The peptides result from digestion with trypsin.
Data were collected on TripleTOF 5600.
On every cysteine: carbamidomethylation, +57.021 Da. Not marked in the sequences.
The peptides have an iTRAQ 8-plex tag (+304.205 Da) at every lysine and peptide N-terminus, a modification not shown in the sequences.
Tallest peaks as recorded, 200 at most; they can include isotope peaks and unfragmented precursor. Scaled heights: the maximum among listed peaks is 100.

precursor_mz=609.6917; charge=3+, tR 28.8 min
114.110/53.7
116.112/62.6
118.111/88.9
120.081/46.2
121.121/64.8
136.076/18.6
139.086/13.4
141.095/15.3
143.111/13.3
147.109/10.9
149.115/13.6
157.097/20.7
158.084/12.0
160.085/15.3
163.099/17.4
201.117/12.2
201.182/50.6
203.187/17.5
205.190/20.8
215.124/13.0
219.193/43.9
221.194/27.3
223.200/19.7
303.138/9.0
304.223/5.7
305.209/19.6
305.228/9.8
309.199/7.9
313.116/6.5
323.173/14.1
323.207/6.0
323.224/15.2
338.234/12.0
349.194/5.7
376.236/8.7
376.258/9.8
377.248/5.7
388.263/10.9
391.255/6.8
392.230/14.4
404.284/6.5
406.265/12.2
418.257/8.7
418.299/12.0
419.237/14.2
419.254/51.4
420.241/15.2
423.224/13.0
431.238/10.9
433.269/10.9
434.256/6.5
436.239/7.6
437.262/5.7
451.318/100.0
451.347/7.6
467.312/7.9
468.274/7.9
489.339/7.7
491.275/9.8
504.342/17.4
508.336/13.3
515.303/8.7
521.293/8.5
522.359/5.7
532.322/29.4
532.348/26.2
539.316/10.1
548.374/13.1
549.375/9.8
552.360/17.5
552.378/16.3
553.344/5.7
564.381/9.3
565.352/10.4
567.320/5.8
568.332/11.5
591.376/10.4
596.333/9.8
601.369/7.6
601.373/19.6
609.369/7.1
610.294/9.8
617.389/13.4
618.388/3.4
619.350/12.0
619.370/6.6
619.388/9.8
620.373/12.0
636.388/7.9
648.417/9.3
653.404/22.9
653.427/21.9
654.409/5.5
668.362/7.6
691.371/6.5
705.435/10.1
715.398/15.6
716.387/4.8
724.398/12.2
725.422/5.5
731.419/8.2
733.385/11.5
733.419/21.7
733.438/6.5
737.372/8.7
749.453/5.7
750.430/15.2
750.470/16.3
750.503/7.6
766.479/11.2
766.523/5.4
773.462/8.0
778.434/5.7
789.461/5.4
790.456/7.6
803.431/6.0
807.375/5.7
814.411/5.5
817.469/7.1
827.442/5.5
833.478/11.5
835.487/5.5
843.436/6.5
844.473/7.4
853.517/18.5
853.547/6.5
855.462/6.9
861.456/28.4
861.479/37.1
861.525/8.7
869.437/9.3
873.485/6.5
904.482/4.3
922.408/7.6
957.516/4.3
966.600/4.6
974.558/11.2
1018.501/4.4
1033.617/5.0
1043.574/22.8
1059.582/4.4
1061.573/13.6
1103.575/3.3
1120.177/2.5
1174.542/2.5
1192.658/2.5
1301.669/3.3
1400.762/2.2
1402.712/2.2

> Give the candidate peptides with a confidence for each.
NISNQLSITTK
Confidence: confident
Next best: -

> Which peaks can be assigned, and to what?
114.110 = reporter, 116.112 = reporter, 118.111 = reporter, 121.121 = reporter, 305.209 = intact tag, 391.255 = a1, 418.257 = y5-H2O++, 419.254 = b1, 451.318 = y1, 504.342 = a2, 515.303 = b2-NH3, 532.348 = b2, 539.316 = y7-NH3++, 552.360 = y2, 591.376 = a3, 601.369 = b3-H2O, 619.370 = b3, 636.388 = y3-NH3, 653.404 = y3, 654.409 = y3 isotope, 715.398 = b4-H2O, 716.387 = b4-NH3, 733.419 = b4, 833.478 = a5, 853.517 = y5, 861.479 = b5, 957.516 = b6-NH3, 966.600 = y6, 974.558 = b6, 1043.574 = b7-H2O, 1061.573 = b7

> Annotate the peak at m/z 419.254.
Assignment for m/z 419.254: b1, i.e. the first residue (N), charge 1+.

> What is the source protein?
Secernin 3 (SCRN3, A0ABI7ZBR8), residues 185 to 195.